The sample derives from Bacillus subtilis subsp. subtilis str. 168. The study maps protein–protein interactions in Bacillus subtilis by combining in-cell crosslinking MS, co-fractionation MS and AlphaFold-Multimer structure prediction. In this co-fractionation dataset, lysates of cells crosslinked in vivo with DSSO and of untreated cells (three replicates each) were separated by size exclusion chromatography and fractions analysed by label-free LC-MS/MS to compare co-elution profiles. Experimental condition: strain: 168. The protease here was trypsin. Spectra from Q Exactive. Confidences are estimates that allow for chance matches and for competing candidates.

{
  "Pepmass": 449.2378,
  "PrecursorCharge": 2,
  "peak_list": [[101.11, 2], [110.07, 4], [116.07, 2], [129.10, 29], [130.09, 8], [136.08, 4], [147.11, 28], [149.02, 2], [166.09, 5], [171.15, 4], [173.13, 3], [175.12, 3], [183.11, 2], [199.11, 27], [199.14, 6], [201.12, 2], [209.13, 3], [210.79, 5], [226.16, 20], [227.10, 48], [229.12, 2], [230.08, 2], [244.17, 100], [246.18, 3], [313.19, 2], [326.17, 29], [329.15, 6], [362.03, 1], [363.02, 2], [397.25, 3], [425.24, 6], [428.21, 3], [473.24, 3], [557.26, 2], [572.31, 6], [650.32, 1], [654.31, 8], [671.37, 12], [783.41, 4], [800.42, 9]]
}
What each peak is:
| m/z | ion |
|---|---|
| 101.11 | imm(K) |
| 129.10 | y(1)-H2O |
| 130.09 | y(1)-NH3 |
| 147.11 | y(1) |
| 171.15 | int VV-CO |
| 199.11 | a(2) |
| 199.14 | int VV |
| 201.12 | int EV-CO |
| 226.16 | y(2)-H2O |
| 227.10 | b(2) |
| 229.12 | int EV |
| 230.08 | int ND |
| 244.17 | y(2) |
| 313.19 | int VVN |
| 326.17 | b(3) |
| 329.15 | int VND |
| 397.25 | a(4) |
| 425.24 | b(4) |
| 428.21 | int VVND |
| 473.24 | y(4) |
| 572.31 | y(5) |
| 654.31 | b(6) |
| 671.37 | y(6) |
| 800.42 | y(7) |
Suggested sequence: PEVVNDPK
ID confidence: almost certain
PTMs: none
Molecular formula: C39H64N10O14
Share of listed intensity explained: 89%
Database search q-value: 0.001
Protein: Peptide chain release factor 1 (prfA, P45872)
Residues: 22-29
Neutral mass: 896.461 Da
Order not fixed by the main ion series: N5-D6